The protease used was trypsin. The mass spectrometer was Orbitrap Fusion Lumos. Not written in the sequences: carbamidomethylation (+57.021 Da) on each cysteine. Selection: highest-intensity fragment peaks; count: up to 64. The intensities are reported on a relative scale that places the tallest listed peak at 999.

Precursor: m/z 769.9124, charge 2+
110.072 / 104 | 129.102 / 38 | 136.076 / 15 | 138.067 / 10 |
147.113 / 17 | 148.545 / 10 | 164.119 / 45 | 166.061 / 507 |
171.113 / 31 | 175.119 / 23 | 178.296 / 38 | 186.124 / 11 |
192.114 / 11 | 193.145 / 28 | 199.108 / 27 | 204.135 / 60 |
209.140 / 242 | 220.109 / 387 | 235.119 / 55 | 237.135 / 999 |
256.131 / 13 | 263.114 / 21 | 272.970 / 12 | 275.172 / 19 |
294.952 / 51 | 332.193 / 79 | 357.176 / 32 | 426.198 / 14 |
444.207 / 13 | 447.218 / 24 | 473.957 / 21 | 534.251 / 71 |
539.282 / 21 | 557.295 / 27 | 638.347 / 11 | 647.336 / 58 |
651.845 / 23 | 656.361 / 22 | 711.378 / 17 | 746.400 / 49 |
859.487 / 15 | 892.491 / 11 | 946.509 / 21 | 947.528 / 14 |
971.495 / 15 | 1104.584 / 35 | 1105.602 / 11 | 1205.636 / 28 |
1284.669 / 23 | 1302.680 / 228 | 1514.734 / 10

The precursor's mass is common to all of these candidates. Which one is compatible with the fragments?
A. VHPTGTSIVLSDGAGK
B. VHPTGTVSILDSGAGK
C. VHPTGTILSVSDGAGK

A (VHPTGTSIVLSDGAGK).

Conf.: very strong
Annotated peaks: 147.11 -> y1 | 204.14 -> y2 | 275.17 -> y3 | 332.19 -> y4 | 447.22 -> y5 | 534.25 -> y6 | 647.34 -> y7 | 746.40 -> y8 | 859.49 -> y9 | 946.51 -> y10 | 1104.58 -> y12 | 1205.64 -> y13 | 1302.68 -> y14 | 651.85 -> y14++ | 237.14 -> b2 | 892.49 -> b9 | 129.10 -> y1-H2O | 186.12 -> y2-H2O | 1284.67 -> y14-H2O | 711.38 -> y15-H2O++ | 209.14 -> a2 | 171.11 -> int(PT-CO) | 199.11 -> int(PT) | 235.12 -> int(HP) | 256.13 -> int(PTG) | 357.18 -> int(PTGT) | 444.21 -> int(PTGTS) | 557.30 -> int(PTGTSI) | 110.07 -> H immonium